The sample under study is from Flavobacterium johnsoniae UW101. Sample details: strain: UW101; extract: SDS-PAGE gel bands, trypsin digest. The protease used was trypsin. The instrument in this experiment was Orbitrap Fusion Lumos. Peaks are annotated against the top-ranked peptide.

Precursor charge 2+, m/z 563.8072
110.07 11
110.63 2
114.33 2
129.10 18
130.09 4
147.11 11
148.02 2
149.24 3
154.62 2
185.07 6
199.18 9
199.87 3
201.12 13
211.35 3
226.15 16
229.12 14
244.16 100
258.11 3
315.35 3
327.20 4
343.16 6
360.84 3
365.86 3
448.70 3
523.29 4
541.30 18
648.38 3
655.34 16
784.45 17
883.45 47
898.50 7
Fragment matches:
244.16  y2
883.45  b8
129.10  y1-H2O
541.30  PTKVD internal
784.45  y7
226.15  y2-H2O
229.12  b2
201.12  a2
147.11  y1
898.50  y8
343.16  b3
327.20  PTK internal
130.09  y1-NH3
Top hit: VENPTKVDPK
P(correct): 90%
Next best: none
Mods: none
Elemental formula: C49H83N13O17
Bond coverage: 4 of 9
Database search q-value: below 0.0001
Taxon: Flavobacterium johnsoniae